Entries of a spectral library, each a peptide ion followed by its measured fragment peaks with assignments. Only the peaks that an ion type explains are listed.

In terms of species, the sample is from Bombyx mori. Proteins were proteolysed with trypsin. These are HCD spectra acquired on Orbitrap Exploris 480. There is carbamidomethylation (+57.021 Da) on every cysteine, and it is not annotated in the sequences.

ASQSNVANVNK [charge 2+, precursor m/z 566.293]
peak 129.103 100.0 = y_1-H2O
peak 557.781 54.1 = precursor-NH3²⁺
peak 545.306 38.2 = y_5
peak 147.113 37.7 = y_1
peak 845.449 31.3 = y_8
peak 130.087 22.8 = y_1-NH3
peak 261.157 18.7 = y_2
peak 478.254 17.1 = y_9-H2O²⁺
peak 474.274 16.0 = y_4
peak 131.082 15.4 = a_2
peak 758.416 13.6 = y_7
peak 159.077 12.9 = b_2
Probability: 99%

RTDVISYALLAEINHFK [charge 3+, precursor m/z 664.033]
peak 906.472 100.0 = b_8
peak 858.450 72.8 = y_7
peak 1019.557 63.9 = b_9
peak 835.434 47.9 = b_7
peak 971.533 40.0 = y_8
peak 672.370 37.4 = b_6
peak 654.359 36.3 = b_6-H2O
peak 787.413 30.4 = y_6
peak 409.215 23.2 = b_7-H2O²⁺
peak 991.561 18.4 = a_9
peak 878.479 18.2 = a_8
peak 545.287 16.6 = y_4
peak 472.254 16.5 = b_4
peak 658.370 16.0 = y_5
peak 585.339 15.9 = b_5
peak 453.738 15.0 = b_8²⁺
peak 431.241 14.9 = y_3
peak 1084.627 14.3 = y_9
peak 841.428 10.1 = y_7-NH3
peak 327.684 9.8 = b_6-H2O²⁺
peak 294.182 9.7 = y_2
Probability: 99%

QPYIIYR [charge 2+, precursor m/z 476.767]
peak 136.076 100.0 = imm. Y
peak 727.415 86.7 = y_5
peak 451.267 72.3 = y_3
peak 467.761 64.6 = precursor-H2O²⁺
peak 175.119 56.8 = y_1
peak 208.109 55.1 = b_2-H2O
peak 249.160 45.7 = internal YI-CO
peak 338.183 38.2 = y_2
peak 564.352 34.6 = y_4
peak 209.092 26.1 = b_2-NH3
peak 277.155 17.5 = internal YI
peak 321.156 14.7 = y_2-NH3
peak 101.071 9.2 = a_1
peak 158.093 9.1 = y_1-NH3
peak 597.342 7.7 = b_5-H2O
peak 824.472 7.3 = y_6
peak 484.257 7.1 = b_4-H2O
peak 434.239 6.4 = y_3-NH3
Probability: 99%

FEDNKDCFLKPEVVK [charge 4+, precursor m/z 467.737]
peak 571.345 100.0 = y_5
peak 249.124 85.8 = a_2
peak 326.172 76.2 = internal PEV
peak 227.103 62.2 = internal PE
peak 246.182 38.9 = y_2
peak 699.440 33.1 = y_6
peak 286.178 28.6 = y_5²⁺
peak 277.120 24.8 = b_2
peak 345.251 22.1 = y_3
peak 425.242 20.4 = internal PEVV
peak 199.109 19.1 = internal PE-CO
peak 454.268 18.9 = internal KPEV
peak 553.336 14.8 = y_5-H2O
peak 681.881 14.1 = y_11²⁺
peak 423.133 13.9 = internal DCF
peak 618.327 13.7 = y_10²⁺ M+1
peak 617.830 13.5 = y_10²⁺
peak 730.381 13.4 = y_12-NH3²⁺
peak 244.130 12.0 = internal KD
peak 531.279 10.7 = y_13³⁺
peak 228.170 10.6 = y_2-H2O
peak 474.292 10.4 = y_4
peak 276.064 10.3 = internal DC
peak 350.225 9.9 = y_6²⁺
Probability: 99%

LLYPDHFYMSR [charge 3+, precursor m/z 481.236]
peak 199.181 100.0 = a_2
peak 703.325 85.2 = y_5
peak 526.736 72.0 = y_8²⁺
peak 420.696 63.4 = y_6²⁺
peak 556.256 57.8 = y_4
peak 840.384 44.9 = y_6
peak 1052.465 38.7 = y_8
peak 955.411 38.2 = y_7
peak 517.731 27.6 = y_8-H2O²⁺
peak 175.119 25.3 = y_1
peak 608.267 25.1 = y_9²⁺
peak 227.176 24.9 = b_2
peak 478.209 20.2 = y_7²⁺
peak 350.146 18.8 = internal PDH
peak 253.093 14.4 = internal DH
peak 213.086 12.3 = internal PD
peak 285.136 10.6 = internal HF
peak 257.139 8.8 = internal HF-CO
peak 245.125 7.9 = y_2-NH3
Probability: 99%

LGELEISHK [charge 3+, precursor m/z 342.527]
peak 147.113 100.0 = y_1
peak 129.102 65.7 = y_1-H2O
peak 130.086 47.0 = y_1-NH3
peak 110.072 27.1 = imm. H
peak 371.204 22.0 = y_3
peak 484.289 20.6 = y_4
peak 613.331 20.3 = y_5
peak 726.416 17.6 = y_6
peak 300.157 15.3 = b_3
Probability: 99%